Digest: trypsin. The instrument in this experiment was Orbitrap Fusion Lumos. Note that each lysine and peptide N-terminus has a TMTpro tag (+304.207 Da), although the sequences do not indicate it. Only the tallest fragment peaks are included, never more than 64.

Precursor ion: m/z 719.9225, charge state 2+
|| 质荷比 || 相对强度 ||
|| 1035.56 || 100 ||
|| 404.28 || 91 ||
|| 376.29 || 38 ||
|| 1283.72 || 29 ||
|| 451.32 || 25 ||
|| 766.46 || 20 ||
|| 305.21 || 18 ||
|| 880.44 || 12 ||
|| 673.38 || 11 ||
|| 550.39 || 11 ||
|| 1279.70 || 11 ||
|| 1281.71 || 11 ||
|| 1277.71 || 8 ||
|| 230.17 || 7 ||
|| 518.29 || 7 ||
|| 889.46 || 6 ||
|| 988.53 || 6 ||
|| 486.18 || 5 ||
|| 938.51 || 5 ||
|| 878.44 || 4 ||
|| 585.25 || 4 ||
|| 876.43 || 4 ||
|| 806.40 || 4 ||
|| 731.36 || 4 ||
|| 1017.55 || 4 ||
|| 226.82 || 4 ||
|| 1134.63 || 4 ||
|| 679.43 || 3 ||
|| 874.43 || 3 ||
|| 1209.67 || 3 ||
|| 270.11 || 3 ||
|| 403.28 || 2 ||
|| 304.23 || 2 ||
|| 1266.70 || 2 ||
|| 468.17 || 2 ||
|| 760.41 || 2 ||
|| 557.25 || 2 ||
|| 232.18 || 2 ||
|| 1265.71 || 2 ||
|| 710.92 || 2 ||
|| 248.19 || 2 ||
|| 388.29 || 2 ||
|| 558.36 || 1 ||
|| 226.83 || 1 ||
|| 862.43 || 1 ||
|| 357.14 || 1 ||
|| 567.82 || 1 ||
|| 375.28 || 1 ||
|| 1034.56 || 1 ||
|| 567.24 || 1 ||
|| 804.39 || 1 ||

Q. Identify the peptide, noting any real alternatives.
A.
#1 VPGDSEVK	99%

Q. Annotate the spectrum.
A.
1035.56: y7
404.28: b1
376.29: a1
451.32: y1
766.46: y4
305.21: intact tag
673.38: b4
550.39: y2
518.29: y7^2
889.46: b6
988.53: b7
486.18: int. PGDSE
938.51: y6
585.25: int. PGDSEV
1017.55: y7-H2O
679.43: y3
270.11: int. PGD
760.41: b5
710.92: precursor-H2O^2
558.36: b3
357.14: int. PGDS

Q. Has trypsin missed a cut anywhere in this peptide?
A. Count: 0.